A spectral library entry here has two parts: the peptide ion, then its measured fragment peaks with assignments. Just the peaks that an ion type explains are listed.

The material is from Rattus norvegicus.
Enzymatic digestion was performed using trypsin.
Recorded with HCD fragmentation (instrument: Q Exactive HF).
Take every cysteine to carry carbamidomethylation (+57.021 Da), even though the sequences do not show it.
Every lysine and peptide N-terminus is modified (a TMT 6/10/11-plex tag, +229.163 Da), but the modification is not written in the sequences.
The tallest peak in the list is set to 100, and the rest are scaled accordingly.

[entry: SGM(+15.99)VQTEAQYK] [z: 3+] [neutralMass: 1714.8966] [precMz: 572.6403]
m/e | INTENSITY [%] | assignment
:-: | :-: | :-:
101.0715 | 25 | Q immonium
102.0554 | 10 | E immonium
136.0759 | 20 | Y immonium
230.1706 | 65 | whole tag
374.2263 | 6 | b2
376.2764 | 92 | y1
457.2611 | 8 | b3-CH4SO
521.2598 | 74 | b3
539.3401 | 100 | y2
556.3277 | 11 | b4-CH4SO
592.3314 | 13 | a4
620.3283 | 50 | b4
649.3841 | 8 | y3-H2O
650.3766 | 23 | y3-NH3
667.4008 | 41 | y3
684.3934 | 10 | b5-CH4SO
721.4123 | 7 | y4-NH3
738.4362 | 38 | y4
748.3857 | 29 | b5
831.4242 | 6 | b6-H2O
849.4436 | 10 | b6
867.4789 | 10 | y5
914.4844 | 7 | b7-CH4SO
968.5225 | 16 | y6
978.4820 | 8 | b7
Confidence in the match: 0.99

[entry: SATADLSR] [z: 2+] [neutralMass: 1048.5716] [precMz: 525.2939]
m/e | INTENSITY [%] | assignment
:-: | :-: | :-:
112.0872 | 19 | R-NH3 immonium
157.1085 | 5 | y1-H2O
158.0927 | 26 | y1-NH3
175.1192 | 100 | y1
230.1706 | 63 | whole tag
245.1250 | 10 | y2-NH3
262.1521 | 6 | y2
317.2030 | 8 | b1
375.2350 | 66 | y3
388.2388 | 19 | b2
489.2840 | 5 | b3
490.2583 | 3 | y4
516.2872 | 19 | p-H2O 2+
560.3265 | 6 | b4
662.3475 | 3 | y6
675.3525 | 81 | b5
733.3844 | 5 | y7
788.4312 | 11 | b6
875.4685 | 15 | b7
Confidence in the match: 0.99